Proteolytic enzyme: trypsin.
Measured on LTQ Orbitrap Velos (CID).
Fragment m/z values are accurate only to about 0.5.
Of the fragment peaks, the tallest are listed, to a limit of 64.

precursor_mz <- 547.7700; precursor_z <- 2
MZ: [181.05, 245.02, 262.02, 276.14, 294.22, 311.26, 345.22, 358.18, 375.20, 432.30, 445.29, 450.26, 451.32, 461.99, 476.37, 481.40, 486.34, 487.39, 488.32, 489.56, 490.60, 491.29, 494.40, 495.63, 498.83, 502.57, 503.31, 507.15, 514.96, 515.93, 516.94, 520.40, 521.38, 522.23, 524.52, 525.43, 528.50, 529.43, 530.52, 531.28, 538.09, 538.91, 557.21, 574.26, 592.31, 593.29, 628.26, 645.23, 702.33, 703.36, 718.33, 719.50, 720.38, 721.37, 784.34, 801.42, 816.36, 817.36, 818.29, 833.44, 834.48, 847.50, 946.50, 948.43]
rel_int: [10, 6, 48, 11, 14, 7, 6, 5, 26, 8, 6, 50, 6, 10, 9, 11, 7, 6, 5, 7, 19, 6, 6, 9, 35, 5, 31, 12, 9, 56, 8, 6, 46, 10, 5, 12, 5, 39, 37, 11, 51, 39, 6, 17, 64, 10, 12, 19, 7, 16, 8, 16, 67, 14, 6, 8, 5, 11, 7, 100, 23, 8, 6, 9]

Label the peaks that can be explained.
294.22 -> y2, 450.26 -> y4, 521.38 -> y5, 592.31 -> y6, 720.38 -> y7, 833.44 -> y8, 262.02 -> b2, 375.20 -> b3, 503.31 -> b4, 574.26 -> b5, 645.23 -> b6, 702.33 -> b7, 801.42 -> b8, 948.43 -> b9, 276.14 -> y2-18, 432.30 -> y4-18, 703.36 -> y7-17, 816.36 -> y8-17, 245.02 -> b2-17, 358.18 -> b3-17, 486.34 -> b4-17, 557.21 -> b5-17, 628.26 -> b6-17, 784.34 -> b8-17, 451.32 -> y4 M+1, 522.23 -> y5 M+1, 593.29 -> y6 M+1, 721.37 -> y7 M+1, 834.48 -> y8 M+1

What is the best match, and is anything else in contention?
NM(ox)LQAAGVM(ox)K
Probability: 99%

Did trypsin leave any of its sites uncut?
Count: 0.

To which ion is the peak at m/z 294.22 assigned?
You are looking at y2 at m/z 294.22, which corresponds to the last 2 residues (MK), charge 1+.

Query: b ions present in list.
b2, b3, b4, b5, b6, b7, b8 and b9.